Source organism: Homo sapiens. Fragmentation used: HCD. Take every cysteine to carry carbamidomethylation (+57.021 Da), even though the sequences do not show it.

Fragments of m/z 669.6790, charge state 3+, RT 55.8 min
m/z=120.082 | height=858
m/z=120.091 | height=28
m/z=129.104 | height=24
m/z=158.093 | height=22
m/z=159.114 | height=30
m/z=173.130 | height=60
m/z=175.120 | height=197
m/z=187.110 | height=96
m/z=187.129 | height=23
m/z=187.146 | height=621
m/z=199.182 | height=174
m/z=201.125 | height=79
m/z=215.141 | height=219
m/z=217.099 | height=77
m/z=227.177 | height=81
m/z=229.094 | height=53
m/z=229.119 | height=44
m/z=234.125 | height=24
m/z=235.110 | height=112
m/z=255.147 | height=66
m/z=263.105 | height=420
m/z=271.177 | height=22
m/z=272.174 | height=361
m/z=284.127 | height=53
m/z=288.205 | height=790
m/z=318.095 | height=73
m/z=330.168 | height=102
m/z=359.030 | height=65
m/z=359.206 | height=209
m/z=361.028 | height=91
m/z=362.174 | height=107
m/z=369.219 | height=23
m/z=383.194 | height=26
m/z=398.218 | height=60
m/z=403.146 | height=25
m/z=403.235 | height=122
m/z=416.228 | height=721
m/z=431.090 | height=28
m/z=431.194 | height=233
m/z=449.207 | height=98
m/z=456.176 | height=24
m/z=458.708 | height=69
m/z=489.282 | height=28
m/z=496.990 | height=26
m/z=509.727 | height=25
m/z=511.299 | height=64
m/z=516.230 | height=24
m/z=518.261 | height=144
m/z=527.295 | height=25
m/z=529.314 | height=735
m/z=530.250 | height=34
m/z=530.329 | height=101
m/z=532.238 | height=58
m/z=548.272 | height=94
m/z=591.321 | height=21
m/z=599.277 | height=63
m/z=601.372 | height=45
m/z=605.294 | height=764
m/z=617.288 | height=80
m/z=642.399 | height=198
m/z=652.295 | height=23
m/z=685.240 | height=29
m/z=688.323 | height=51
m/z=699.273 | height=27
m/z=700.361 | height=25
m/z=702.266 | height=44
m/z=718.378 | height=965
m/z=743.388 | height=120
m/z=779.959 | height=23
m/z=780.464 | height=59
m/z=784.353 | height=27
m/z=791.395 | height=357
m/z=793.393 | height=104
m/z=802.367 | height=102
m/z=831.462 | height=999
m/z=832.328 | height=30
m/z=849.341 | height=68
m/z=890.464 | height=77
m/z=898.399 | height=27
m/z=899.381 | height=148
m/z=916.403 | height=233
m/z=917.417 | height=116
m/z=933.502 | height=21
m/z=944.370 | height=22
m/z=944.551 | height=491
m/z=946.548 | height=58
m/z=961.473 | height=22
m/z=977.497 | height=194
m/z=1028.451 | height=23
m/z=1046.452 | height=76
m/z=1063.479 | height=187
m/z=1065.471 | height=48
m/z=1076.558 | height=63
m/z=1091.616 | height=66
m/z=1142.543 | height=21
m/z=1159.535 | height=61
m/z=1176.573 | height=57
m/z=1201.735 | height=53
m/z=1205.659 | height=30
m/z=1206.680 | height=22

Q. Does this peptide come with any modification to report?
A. No, there is none to report.

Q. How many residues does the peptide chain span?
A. Residue count: 18.

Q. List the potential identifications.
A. TLDADTANNFLLISDDLR
Match probability: 99%

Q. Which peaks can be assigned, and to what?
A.
m/z 120.082: immonium F
m/z 158.093: y1-NH3
m/z 173.130: int IS-CO
m/z 175.120: y1
m/z 187.146: a2
m/z 199.182: int LL-CO
m/z 201.125: int IS
m/z 215.141: b2
m/z 227.177: int LL
m/z 229.094: int NN
m/z 229.119: int LD
m/z 271.177: y2-NH3
m/z 288.205: y2
m/z 318.095: int SDD
m/z 330.168: b3
m/z 383.194: b4-H2O
m/z 403.146: int DADT
m/z 403.235: y3
m/z 516.230: b5
m/z 518.261: y4
m/z 599.277: b6-H2O
m/z 605.294: y5
m/z 617.288: b6
m/z 688.323: b7
m/z 700.361: y6-H2O
m/z 718.378: y6
m/z 784.353: b8-H2O
m/z 802.367: b8
m/z 831.462: y7
m/z 898.399: b9-H2O
m/z 899.381: b9-NH3
m/z 916.403: b9
m/z 944.551: y8
m/z 1046.452: b10-NH3
m/z 1063.479: b10
m/z 1091.616: y9
m/z 1159.535: b11-NH3
m/z 1176.573: b11
m/z 1205.659: y10

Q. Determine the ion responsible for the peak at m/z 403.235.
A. Ion: y3. m/z: 403.235. Corresponds to the last 3 residues (DLR), charge 1+.

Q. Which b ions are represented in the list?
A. b2, b3, b5, b6, b7, b8, b9, b10 and b11.